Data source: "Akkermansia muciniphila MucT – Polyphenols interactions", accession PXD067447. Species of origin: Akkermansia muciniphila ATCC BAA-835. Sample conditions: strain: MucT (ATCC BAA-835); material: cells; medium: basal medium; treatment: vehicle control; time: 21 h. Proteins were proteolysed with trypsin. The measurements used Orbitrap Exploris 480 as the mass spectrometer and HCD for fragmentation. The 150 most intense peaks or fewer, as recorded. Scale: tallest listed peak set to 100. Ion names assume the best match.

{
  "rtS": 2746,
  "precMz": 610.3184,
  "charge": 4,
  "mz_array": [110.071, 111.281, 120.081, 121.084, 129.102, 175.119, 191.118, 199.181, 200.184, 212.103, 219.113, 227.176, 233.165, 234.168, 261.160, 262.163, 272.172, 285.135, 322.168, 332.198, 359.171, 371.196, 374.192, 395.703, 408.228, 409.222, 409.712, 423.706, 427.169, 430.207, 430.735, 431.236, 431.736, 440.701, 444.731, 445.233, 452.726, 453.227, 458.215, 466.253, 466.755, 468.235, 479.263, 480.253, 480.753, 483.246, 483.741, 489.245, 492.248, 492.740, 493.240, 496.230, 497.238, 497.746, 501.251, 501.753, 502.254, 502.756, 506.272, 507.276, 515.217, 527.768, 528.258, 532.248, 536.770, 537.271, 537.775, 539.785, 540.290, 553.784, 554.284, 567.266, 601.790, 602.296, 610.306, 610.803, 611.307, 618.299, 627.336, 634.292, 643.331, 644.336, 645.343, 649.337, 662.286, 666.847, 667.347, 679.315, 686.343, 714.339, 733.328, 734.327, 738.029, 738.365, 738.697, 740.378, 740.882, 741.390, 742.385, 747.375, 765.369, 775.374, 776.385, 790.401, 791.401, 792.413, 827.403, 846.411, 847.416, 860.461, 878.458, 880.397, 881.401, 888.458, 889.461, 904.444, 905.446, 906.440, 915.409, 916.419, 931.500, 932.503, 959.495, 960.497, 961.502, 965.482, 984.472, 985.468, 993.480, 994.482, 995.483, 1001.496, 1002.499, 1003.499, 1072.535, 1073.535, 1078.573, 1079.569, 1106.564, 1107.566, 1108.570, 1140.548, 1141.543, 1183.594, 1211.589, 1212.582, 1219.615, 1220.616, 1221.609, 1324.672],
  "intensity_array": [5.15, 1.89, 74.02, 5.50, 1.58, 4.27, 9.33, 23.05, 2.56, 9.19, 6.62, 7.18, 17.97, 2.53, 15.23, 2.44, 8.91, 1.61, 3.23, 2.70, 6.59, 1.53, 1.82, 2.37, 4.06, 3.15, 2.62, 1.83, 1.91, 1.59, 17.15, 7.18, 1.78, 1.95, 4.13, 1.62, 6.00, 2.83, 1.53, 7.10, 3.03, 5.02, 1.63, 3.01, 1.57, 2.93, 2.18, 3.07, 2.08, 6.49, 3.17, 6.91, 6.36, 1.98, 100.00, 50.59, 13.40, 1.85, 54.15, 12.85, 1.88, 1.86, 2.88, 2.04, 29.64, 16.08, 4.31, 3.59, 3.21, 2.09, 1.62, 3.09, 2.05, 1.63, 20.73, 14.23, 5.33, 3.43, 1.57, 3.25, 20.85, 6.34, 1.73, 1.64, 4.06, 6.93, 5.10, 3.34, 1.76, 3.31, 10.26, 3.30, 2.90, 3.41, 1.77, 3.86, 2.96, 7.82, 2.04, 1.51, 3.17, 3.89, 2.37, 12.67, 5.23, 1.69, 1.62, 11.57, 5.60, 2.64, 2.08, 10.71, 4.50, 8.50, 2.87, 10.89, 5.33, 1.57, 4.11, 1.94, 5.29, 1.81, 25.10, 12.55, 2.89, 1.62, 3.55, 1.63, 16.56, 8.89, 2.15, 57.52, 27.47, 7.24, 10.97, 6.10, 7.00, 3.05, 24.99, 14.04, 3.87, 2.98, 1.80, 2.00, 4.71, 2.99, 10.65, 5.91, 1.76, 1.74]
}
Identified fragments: 175.119 y1 +R, 409.222 y3 +SF, 506.272 y4 +P, 643.331 y5 +H, 322.168 y5^2, 790.401 y6 +F, 395.703 y6^2, 904.444 y7 +N, 452.726 y7^2, 1001.496 y8 +P, 501.251 y8^2, 1072.535 y9 +A, 536.770 y9^2, 666.847 y11^2 +LF, 740.378 y12^2 +F, 738.029 y18^3, 227.176 b2 +LL, 741.390 b6, 371.196 b6^2, 888.458 b7 +F, 444.731 b7^2, 959.495 b8 +A, 480.253 b8^2, 1106.564 b9 +F, 553.784 b9^2, 489.245 y4-NH3, 984.472 y8-NH3, 492.248 y8-H2O^2, 492.740 y8-NH3^2, 527.768 y9-H2O^2, 528.258 y9-NH3^2, 601.790 y10-NH3^2, 199.181 a2, 860.461 a7, 931.500 a8, 1078.573 a9, 191.118 int(FA-CO), 212.103 int(PN), 219.113 int(FA), 233.165 int(FL-CO), 261.160 int(FL), 285.135 int(FH), 332.198 int(AFL), 359.171 int(PNF), 408.228 int(FLF), 430.207 int(FAPN), 479.263 int(FAFL), 496.230 int(PNFH), 515.217 int(DERN), 110.071 H immonium, 120.081 F immonium, 121.084 F immonium+i, 200.184 a2+i, 234.168 int(FL-CO)+i, 262.163 int(FL)+i, 445.233 b7^2+i, 453.227 y7^2+i, 480.753 b8^2+i, 493.240 y8-NH3^2+i, 501.753 y8^2+i, 502.254 y8^2+2i, 502.756 y8^2+3i, 507.276 y4+i, 537.271 y9^2+i, 537.775 y9^2+2i, 554.284 b9^2+i, 602.296 y10-NH3^2+i, 644.336 y5+i, 645.343 y5+2i, 667.347 y11^2+i, 738.365 y18^3+i, 738.697 y18^3+2i, 740.882 y12^2+i, 791.401 y6+i, 889.461 b7+i, 905.446 y7+i, 932.503 a8+i, 960.497 b8+i, 961.502 b8+2i, 985.468 y8-NH3+i, 1002.499 y8+i, 1003.499 y8+2i, 1073.535 y9+i, 1079.569 a9+i, 1107.566 b9+i, 1108.570 b9+2i
Top candidate: LLDERNFAFLFAPNFHPSFR
Probability correct: 0.99
Modified residues: none | Chemical formula: C117H164N30O28 | Calculated mass: 2437.2331 Da | Mass error: +4.7 ppm | Bond coverage: 13 of 19 | Taxon: Akkermansia muciniphila